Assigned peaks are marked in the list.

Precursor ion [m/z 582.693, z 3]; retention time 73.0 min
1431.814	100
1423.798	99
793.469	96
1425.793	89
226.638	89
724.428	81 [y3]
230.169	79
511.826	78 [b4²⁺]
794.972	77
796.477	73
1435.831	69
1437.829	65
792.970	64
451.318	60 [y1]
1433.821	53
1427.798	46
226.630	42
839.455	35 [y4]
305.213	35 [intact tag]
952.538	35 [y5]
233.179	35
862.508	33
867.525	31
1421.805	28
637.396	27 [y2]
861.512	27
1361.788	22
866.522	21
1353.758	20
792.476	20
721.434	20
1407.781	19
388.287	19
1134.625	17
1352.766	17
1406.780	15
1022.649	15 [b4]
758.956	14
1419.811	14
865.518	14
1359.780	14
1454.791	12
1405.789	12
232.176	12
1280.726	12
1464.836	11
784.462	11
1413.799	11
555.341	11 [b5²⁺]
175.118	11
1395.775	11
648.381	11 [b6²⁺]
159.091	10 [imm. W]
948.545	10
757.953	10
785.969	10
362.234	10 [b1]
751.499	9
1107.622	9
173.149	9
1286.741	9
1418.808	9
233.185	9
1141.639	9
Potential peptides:
1. [TMTpro]-GK[TMTpro]LDSWK[TMTpro] | secure, 99%
Modifications: a TMTpro tag on the N-terminus, a TMTpro tag on K2 and a TMTpro tag on K7
Formula: C62[13C]21H135N13[15N]6O20
Share of listed intensity explained: 20%
Protein match: Dystrophin (Dmd, P11531)
Protein positions: 2594-2600
Species: Mus musculus
Measured neutral mass: 1745.057 Da
Residues the ladder does not order: none

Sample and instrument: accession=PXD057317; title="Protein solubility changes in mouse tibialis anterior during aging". Sample organism: Mus musculus. The study examines age-related changes in protein solubility (the insoluble proteome) in mouse tibialis anterior muscle. Soluble and insoluble tissue fractions from mice of different ages were labelled with 18-plex TMT, pooled, and fractionated before LC-MS/MS. Sample details: material: tibialis anterior muscle; fraction: 30. Enzyme: trypsin. Instrument: Orbitrap Exploris 480 (fragmentation by HCD).